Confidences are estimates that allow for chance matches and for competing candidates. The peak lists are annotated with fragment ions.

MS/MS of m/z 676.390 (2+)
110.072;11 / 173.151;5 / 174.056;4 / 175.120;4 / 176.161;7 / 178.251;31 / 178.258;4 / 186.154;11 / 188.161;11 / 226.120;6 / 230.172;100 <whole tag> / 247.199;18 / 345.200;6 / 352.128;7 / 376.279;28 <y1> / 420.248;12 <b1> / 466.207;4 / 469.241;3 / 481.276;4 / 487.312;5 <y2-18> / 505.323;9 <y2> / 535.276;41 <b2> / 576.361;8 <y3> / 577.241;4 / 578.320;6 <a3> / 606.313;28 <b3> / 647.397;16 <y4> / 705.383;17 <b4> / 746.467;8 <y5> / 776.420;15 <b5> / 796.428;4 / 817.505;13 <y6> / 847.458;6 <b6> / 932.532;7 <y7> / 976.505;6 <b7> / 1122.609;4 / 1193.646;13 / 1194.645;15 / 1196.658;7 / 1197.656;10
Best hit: (+229.16)-W(+3.99)DAVAAEK(+229.16) (0.90)
Explained intensity: 63% | Backbone bonds with an ion: 7 of 7 | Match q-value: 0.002 | Neutral mass: 1350.765 Da

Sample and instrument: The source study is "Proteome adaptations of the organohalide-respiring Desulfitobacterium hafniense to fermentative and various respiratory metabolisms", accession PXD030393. The specimen is from Desulfitobacterium hafniense DCB-2. Recorded for this sample: strain: DCB-2; material: cells; extract: OFF-Gel peptide fraction; fraction: 02. Cleavage enzyme: trypsin. The fragmentation method was HCD, and the measurements were made on Orbitrap Fusion Lumos.